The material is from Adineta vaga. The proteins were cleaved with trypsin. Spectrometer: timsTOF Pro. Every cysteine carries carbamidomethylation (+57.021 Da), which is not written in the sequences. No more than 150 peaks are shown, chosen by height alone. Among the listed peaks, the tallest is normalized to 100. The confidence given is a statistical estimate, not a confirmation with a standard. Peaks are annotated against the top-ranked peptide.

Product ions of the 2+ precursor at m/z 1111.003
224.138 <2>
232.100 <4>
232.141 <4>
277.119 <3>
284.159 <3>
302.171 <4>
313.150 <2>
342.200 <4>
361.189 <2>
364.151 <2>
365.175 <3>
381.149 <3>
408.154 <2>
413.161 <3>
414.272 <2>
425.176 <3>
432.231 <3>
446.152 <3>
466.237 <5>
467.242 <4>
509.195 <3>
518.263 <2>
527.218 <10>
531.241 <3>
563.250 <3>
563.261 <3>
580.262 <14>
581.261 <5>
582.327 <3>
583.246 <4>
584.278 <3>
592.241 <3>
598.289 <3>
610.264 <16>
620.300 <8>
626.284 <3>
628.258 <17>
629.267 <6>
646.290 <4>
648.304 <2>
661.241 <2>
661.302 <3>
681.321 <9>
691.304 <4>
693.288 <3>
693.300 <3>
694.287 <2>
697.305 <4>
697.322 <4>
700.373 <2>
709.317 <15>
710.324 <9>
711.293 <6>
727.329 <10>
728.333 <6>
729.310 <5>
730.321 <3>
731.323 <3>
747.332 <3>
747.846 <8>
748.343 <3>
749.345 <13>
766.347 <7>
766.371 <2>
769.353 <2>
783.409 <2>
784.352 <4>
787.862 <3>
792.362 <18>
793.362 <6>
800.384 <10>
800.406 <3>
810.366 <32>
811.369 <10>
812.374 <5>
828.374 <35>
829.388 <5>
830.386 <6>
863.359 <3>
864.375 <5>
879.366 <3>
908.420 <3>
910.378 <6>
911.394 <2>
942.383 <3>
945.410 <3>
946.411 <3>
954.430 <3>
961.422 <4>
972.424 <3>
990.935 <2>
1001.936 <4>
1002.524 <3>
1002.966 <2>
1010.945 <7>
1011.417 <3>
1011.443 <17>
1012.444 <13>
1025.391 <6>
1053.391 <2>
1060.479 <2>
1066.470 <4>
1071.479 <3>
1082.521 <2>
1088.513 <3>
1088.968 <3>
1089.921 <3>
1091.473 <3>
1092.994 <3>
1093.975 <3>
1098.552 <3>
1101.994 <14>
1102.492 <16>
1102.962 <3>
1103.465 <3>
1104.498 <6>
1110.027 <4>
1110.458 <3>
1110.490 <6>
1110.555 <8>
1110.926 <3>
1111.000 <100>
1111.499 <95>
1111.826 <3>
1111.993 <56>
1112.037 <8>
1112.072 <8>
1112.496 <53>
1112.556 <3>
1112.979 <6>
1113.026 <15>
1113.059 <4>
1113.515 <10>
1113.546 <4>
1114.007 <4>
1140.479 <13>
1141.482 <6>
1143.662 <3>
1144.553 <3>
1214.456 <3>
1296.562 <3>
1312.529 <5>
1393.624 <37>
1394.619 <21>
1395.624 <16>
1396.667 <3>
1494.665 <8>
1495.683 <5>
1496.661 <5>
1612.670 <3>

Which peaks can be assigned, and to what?
m/z 232.141: y2 +GR
m/z 620.300: y6
m/z 749.345: y7 +E
m/z 864.375: y8 +D
m/z 1011.443: y9 +F
m/z 1140.479: y10 +E
m/z 1296.562: y12 +GV
m/z 1393.624: y13 +P
m/z 697.322: y13^2
m/z 1494.665: y14 +T
m/z 747.846: y14^2
m/z 1060.479: y19^2
m/z 302.171: b3 +TLS
m/z 580.262: b5 +YD
m/z 727.329: b6 +F
m/z 828.374: b7 +T
m/z 284.159: b3-H2O
m/z 709.317: b6-H2O
m/z 810.366: b7-H2O
m/z 800.384: a7
m/z 1101.994: p-H2O^2
m/z 1111.000: p^2
m/z 277.119: internal-EF
m/z 364.151: internal-DFT
m/z 581.261: b5 iso1
m/z 710.324: b6-H2O iso1
m/z 728.333: b6 iso1
m/z 748.343: y14^2 iso1
m/z 811.369: b7-H2O iso1
m/z 812.374: b7-H2O iso2
m/z 1012.444: y9 iso1
m/z 1102.492: p-H2O^2 iso1
m/z 1111.499: p^2 iso1
m/z 1111.993: p^2 iso2
m/z 1112.496: p^2 iso3
m/z 1141.482: y10 iso1
m/z 1394.619: y13 iso1
m/z 1395.624: y13 iso2

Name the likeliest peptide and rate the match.
TLSYDFTPGVEFDETTADGR
Assignment confidence: firm
Alternative assignments: none found